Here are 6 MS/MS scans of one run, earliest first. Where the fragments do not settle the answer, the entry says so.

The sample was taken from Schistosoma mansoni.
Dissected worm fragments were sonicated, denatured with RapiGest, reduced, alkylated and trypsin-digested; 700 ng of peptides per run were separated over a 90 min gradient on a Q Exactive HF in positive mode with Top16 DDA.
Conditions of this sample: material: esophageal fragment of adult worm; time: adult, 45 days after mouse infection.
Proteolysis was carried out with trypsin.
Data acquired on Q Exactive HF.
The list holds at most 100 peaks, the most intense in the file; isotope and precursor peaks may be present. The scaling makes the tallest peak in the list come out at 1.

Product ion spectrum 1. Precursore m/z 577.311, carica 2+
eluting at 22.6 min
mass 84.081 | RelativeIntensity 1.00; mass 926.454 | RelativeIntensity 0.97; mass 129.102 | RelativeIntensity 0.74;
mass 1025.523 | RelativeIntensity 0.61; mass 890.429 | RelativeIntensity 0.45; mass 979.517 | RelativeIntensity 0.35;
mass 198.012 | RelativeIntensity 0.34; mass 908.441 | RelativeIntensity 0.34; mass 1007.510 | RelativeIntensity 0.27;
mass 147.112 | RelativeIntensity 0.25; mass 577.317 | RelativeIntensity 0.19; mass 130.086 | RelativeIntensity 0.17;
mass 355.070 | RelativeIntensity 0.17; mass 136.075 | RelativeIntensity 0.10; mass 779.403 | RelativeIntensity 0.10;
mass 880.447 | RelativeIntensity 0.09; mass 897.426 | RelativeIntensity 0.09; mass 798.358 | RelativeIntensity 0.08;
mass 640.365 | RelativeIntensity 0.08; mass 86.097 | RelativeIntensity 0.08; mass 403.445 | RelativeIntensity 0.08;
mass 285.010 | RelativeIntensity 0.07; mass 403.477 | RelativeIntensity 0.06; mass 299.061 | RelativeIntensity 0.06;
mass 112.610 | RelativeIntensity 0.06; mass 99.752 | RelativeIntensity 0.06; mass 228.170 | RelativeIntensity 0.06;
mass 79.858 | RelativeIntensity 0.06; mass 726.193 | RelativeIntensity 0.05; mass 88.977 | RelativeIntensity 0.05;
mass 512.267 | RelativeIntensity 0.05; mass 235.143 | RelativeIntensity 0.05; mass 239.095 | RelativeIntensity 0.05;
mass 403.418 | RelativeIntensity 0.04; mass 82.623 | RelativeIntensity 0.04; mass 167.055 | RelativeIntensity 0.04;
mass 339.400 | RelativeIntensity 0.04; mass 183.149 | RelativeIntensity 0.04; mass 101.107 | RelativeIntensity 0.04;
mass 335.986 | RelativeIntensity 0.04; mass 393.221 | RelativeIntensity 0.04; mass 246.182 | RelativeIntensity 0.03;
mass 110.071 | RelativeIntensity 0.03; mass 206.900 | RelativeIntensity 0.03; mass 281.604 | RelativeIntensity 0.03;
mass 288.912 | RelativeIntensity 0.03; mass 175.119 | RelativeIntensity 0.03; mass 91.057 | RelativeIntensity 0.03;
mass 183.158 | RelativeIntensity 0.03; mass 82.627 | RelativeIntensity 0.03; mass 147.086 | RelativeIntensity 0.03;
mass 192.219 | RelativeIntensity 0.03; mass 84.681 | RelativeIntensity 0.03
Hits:
1. KVGNDGTITVK + a sodium ion in place of a proton (+21.982 Da) (site open): 0.40
Fragment ions: 84.081 imm K-NH3, 86.097 imm L/I, 101.107 a1, 129.102 y1-H2O, 130.086 y1-NH3, 147.112 y1, 228.170 b2, 246.182 y2, 880.447 a9, 890.429 b9-H2O, 908.441 b9, 926.454 y9, 979.517 a10, 1007.510 b10, 1025.523 y10

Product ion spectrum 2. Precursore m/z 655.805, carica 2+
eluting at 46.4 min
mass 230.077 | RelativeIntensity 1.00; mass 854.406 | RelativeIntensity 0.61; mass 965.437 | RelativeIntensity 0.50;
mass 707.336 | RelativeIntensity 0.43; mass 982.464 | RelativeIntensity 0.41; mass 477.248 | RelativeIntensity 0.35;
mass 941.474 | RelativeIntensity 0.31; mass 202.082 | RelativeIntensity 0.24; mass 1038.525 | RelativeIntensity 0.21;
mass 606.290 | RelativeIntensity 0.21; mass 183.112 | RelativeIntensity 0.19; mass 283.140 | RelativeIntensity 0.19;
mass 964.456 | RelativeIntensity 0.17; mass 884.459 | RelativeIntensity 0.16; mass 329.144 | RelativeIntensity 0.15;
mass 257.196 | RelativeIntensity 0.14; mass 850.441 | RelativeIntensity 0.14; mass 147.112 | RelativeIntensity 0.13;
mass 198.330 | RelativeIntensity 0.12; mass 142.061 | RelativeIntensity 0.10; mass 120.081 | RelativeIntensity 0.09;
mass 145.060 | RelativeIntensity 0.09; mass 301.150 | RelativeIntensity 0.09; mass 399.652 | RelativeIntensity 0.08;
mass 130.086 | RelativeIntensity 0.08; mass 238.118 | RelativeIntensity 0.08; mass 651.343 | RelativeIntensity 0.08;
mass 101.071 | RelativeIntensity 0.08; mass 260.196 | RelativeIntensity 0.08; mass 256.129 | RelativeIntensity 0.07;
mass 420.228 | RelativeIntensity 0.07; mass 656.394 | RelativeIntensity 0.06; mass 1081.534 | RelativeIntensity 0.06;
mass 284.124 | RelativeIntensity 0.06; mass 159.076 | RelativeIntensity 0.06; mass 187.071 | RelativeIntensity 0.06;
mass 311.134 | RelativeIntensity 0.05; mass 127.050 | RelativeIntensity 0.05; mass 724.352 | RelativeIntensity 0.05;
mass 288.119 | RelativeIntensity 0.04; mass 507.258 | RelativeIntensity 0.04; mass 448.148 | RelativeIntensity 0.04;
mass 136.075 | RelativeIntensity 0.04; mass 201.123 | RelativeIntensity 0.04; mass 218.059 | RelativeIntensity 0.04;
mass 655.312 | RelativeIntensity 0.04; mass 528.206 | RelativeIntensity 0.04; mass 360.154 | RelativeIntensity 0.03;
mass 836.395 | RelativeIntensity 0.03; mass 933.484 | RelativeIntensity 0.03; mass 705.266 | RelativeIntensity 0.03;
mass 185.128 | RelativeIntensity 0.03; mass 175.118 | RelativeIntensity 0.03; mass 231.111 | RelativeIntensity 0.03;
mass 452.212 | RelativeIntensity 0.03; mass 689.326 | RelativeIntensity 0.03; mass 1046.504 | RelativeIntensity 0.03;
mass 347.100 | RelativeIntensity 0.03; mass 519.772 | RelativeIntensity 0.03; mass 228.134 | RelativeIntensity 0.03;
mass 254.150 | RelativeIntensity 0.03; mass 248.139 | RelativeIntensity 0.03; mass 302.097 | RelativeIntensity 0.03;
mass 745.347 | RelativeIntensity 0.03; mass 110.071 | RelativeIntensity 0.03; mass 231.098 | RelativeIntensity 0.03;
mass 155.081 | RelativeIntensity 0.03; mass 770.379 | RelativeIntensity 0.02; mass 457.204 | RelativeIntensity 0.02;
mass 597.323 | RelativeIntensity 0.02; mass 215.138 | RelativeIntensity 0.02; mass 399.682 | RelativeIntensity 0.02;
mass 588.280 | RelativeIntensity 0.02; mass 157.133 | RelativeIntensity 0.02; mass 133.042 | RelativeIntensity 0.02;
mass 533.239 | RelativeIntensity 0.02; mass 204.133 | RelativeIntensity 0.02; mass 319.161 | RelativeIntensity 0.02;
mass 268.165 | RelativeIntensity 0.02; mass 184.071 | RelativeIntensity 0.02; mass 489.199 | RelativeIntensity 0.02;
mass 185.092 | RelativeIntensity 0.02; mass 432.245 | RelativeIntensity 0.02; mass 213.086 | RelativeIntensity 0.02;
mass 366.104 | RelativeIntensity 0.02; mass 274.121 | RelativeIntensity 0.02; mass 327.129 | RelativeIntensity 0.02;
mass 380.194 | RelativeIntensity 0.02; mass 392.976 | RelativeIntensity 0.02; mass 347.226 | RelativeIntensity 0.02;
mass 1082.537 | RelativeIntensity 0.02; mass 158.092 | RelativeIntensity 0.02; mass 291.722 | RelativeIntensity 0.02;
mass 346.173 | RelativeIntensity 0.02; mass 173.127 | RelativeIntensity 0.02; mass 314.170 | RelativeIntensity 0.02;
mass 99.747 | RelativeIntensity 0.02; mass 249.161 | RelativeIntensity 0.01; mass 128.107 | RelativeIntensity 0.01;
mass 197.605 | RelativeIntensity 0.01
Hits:
1. [Carbamidomethyl]-DGVQFTEGC[Carbamidomethyl]IK: 0.70
Fragment ions: 101.071 imm Q, 120.081 imm F, 130.086 y1-NH3, 133.042 imm C(cam), 145.060 a1, 147.112 y1, 159.076 int(EG-CO), 187.071 int(EG), 202.082 a2, 213.086 int(TE-H2O), 218.059 int(GC[Carbamidomethyl]), 228.134 int(VQ), 230.077 b2, 231.098 int(TE), 260.196 y2, 274.121 int(C[Carbamidomethyl]I), 288.119 int(TEG), 301.150 a3, 311.134 b3-H2O, 329.144 b3, 347.100 int(EGC[Carbamidomethyl]), 420.228 y3, 448.148 int(TEGC[Carbamidomethyl]), 457.204 b4, 477.248 y4, 588.280 y5-H2O, 606.290 y5, 689.326 y6-H2O, 707.336 y6, 836.395 y7-H2O, 854.406 y7, 964.456 y8-H2O, 965.437 y8-NH3, 982.464 y8, 1081.534 y9, 1082.537 y9 13C

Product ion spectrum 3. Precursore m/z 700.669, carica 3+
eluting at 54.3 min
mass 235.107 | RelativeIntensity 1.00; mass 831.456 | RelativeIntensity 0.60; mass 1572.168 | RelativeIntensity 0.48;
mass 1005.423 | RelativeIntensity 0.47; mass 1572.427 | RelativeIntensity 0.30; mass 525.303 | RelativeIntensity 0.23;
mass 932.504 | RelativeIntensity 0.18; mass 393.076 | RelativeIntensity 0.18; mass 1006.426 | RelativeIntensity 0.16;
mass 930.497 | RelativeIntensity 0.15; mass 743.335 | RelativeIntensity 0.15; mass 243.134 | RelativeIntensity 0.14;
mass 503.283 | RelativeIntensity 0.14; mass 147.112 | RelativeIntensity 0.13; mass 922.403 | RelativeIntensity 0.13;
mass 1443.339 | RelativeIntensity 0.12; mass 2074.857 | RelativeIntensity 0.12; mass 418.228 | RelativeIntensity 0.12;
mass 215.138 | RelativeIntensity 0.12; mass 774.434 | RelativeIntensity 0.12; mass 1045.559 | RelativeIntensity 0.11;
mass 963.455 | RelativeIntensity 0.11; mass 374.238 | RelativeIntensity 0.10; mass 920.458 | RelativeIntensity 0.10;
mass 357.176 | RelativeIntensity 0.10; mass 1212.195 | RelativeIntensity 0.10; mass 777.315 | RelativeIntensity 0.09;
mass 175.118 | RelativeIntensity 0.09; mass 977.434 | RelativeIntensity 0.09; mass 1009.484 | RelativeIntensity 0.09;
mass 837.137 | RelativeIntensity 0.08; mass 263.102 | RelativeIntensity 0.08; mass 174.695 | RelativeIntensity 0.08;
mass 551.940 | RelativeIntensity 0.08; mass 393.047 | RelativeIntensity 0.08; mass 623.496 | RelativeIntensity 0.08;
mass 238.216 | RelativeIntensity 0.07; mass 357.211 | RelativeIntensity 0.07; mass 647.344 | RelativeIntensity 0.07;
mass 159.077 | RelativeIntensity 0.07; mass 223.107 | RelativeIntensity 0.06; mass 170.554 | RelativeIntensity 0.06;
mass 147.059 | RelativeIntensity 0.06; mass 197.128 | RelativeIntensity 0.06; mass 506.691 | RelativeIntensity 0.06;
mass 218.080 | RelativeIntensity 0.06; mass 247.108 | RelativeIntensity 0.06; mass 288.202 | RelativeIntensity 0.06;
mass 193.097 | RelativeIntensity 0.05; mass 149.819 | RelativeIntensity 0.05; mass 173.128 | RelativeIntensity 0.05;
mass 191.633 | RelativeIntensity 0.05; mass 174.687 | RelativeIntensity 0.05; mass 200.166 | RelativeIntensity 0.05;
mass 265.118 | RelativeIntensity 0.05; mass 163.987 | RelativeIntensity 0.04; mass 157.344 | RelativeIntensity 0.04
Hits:
1. N[Deamidated]FDENRVEYTGGTLENLK: 0.95
Fragment ions: 147.112 y1, 159.077 int(TG), 197.128 int(TL-H2O), 215.138 int(TL), 235.107 a2, 243.134 int(LE), 247.108 int(YT-H2O), 263.102 b2, 265.118 int(YT), 357.176 int(LEN), 357.211 y3-NH3, 374.238 y3, 503.283 y4, 774.434 y7, 777.315 b6, 831.456 y8, 932.504 y9, 977.434 b17 2+, 1005.423 b8, 1006.426 b8 13C

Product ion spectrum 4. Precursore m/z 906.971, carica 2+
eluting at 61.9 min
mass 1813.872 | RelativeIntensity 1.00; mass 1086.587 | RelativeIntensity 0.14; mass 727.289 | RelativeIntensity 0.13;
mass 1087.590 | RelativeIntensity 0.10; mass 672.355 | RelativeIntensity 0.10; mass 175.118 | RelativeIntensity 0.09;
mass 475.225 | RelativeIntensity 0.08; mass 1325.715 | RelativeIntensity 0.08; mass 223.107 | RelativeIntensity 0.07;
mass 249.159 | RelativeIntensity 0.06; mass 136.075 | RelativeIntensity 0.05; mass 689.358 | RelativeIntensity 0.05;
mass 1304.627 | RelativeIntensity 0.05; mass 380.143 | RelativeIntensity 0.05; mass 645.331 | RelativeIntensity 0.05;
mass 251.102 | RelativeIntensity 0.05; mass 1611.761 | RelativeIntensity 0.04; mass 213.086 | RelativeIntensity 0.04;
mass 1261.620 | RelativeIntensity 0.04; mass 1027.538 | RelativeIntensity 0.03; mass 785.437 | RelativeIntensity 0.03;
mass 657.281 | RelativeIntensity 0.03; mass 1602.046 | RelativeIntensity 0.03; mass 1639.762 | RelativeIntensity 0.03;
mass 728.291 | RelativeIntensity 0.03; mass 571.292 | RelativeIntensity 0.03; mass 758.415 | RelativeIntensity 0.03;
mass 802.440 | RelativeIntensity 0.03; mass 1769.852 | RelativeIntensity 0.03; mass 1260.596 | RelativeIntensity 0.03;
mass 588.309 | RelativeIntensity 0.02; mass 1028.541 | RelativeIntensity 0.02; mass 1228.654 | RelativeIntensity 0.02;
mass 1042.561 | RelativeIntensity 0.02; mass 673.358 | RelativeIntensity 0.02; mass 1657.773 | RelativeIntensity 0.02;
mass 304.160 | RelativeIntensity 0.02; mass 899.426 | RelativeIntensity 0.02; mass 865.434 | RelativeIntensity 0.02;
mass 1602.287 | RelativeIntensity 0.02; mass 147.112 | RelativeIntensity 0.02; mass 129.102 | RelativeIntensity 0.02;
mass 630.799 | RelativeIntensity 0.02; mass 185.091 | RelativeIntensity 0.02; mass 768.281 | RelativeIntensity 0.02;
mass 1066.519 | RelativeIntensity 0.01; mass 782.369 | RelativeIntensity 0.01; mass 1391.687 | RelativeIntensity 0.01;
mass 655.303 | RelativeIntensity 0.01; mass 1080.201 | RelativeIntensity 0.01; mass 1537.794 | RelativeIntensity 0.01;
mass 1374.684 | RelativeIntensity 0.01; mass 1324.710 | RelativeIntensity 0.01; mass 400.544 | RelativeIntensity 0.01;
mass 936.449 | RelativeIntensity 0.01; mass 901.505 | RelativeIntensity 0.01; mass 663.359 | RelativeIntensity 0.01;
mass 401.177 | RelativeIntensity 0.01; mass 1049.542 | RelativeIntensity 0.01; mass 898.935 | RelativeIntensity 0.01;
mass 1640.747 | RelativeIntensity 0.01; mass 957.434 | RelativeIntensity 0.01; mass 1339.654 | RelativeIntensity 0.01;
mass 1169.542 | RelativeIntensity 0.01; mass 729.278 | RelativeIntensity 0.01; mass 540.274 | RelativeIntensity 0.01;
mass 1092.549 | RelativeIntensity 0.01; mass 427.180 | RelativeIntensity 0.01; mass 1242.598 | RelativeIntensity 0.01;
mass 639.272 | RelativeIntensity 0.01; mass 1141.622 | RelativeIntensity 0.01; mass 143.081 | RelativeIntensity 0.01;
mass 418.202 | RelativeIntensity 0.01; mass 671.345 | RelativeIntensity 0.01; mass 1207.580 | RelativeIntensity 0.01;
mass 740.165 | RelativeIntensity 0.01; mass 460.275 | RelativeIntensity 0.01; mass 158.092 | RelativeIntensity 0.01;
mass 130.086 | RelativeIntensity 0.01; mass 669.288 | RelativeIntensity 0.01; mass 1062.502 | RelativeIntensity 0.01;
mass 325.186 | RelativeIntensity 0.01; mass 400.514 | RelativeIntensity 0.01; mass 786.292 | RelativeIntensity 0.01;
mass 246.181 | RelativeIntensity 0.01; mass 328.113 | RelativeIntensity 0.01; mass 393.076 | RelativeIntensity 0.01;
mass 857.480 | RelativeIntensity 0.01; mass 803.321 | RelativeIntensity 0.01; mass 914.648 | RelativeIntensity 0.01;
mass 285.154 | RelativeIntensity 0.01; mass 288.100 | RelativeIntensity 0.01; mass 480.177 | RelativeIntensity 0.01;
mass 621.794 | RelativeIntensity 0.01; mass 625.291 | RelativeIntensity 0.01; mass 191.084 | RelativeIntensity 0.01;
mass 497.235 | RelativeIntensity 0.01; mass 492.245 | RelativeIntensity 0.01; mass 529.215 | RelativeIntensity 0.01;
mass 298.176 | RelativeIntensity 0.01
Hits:
1. YLPDPSLNQLPN[Deamidated]DVVK: 0.60
Fragment ions: 129.102 y1-H2O, 130.086 y1-NH3, 136.075 imm Y, 147.112 y1, 246.181 y2, 249.159 a2, 460.275 y4, 655.303 b6-H2O, 672.355 y6, 673.358 y6 13C, 785.437 y7, 1027.538 y9, 1028.541 y9 13C, 1324.710 y12

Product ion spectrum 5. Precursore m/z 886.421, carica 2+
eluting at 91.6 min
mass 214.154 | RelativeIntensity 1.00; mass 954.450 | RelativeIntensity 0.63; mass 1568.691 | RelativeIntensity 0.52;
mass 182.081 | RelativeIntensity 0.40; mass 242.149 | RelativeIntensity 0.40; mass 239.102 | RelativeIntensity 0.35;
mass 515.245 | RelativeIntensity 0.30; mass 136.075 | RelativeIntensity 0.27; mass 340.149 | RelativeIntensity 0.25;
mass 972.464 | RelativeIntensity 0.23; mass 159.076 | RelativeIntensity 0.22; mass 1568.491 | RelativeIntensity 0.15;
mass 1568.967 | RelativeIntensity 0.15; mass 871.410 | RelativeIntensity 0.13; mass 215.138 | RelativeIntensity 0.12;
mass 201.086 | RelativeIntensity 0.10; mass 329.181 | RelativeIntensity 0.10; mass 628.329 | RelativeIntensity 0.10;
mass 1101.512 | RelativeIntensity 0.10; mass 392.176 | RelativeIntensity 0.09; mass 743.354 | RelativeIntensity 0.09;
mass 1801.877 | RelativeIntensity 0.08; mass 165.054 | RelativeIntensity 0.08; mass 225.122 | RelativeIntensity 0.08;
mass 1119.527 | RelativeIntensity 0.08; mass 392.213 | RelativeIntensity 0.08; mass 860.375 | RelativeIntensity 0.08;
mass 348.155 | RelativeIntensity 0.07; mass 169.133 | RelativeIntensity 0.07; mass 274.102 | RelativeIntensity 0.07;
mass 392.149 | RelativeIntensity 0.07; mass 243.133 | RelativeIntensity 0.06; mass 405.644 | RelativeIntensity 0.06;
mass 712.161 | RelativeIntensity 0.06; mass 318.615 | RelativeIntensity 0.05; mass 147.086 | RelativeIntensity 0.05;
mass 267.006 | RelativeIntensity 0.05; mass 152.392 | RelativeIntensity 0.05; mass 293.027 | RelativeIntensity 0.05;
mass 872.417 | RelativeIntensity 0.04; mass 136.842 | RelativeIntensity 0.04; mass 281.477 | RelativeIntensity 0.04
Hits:
1. [Carbamidomethyl]-ALSGELDQTFAELTGY: 0.70
Fragment ions: 136.075 imm Y, 159.076 int(TG), 182.081 y1, 201.086 int(AE), 214.154 a2, 215.138 int(LT), 225.122 int(EL-H2O), 239.102 y2, 242.149 b2, 243.133 int(EL), 274.102 int(SGE), 329.181 b3, 340.149 y3, 348.155 int(FAE), 515.245 b5, 628.329 b6, 743.354 b7, 871.410 b8, 872.417 b8 13C, 954.450 b9-H2O, 972.464 b9, 1101.512 b10-H2O, 1119.527 b10

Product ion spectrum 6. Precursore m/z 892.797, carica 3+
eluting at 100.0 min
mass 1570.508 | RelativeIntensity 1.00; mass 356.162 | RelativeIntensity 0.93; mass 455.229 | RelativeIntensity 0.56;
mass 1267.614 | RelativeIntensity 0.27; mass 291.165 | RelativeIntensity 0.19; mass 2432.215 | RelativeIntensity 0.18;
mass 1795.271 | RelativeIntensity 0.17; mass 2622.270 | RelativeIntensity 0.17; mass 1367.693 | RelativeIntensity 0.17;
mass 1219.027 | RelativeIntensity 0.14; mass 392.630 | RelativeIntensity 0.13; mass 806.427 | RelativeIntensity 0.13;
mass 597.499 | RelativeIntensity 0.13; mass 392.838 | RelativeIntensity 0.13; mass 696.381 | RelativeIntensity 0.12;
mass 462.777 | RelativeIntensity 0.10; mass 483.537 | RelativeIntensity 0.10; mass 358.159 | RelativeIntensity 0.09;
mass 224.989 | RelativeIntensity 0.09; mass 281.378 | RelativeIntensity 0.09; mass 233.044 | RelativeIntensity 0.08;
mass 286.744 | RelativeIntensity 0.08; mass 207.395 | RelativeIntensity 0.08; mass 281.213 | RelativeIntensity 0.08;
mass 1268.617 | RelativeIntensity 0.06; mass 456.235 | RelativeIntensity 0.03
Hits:
1. C[Pyro-carbamidomethyl]LVVIGATTALEVVGEQFTEATIGSK: 0.40
Fragment ions: 291.165 y3, 356.162 b3, 455.229 b4, 456.235 b4 13C, 696.381 b7, 806.427 y8, 1267.614 y12, 1268.617 y12 13C